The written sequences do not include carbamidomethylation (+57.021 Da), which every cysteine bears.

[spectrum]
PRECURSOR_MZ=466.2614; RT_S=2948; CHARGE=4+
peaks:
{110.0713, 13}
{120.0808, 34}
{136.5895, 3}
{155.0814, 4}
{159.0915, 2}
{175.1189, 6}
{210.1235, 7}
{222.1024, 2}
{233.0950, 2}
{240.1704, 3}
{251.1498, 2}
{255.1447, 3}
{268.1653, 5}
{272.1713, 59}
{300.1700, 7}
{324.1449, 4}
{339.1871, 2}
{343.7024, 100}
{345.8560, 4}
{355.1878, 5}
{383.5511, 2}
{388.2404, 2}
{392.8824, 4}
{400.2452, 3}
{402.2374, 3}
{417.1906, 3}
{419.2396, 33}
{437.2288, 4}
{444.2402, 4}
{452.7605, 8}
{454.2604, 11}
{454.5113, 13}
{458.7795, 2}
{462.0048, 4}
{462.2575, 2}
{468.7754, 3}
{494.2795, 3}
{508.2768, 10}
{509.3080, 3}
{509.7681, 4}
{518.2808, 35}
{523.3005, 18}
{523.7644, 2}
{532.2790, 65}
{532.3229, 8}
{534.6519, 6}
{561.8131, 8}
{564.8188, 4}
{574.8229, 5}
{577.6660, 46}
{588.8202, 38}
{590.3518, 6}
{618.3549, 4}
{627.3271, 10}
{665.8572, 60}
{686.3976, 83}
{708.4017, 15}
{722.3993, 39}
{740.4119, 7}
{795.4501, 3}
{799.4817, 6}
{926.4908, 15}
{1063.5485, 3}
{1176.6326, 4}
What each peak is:
110.0713: immonium H
120.0808: immonium F
136.5895: y2²⁺
155.0814: int. PG
159.0915: immonium W
175.1189: y1
210.1235: y3²⁺
233.0950: a2
251.1498: int. HL
255.1447: y2-NH3
268.1653: int. LPG
272.1713: y2
300.1700: int. IW
324.1449: int. WH
343.7024: y6²⁺
355.1878: b8³⁺
392.8824: b9³⁺
400.2452: y7²⁺
417.1906: b3
419.2396: y3
437.2288: int. IWH
444.2402: b11³⁺
462.0048: parent-NH3⁴⁺
462.2575: parent-NH3⁴⁺+i
468.7754: y8²⁺
523.7644: b8-NH3²⁺
532.2790: b8²⁺
532.3229: y4
534.6519: y13³⁺
561.8131: y9²⁺
577.6660: y14³⁺
588.8202: b9²⁺
618.3549: y10²⁺
627.3271: b5
665.8572: b11²⁺
686.3976: y6
722.3993: b12²⁺
740.4119: b6
799.4817: y7
926.4908: b7
1063.5485: b8
1176.6326: b9
Proposed sequence: MERPLIWHLPGLFPR, 99%
Theoretical neutral mass: 1861.0185 Da
Error: -1.1 ppm

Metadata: Experimental condition: run type: standard. Fragmentation was done with HCD. The sample consists of synthetic peptides.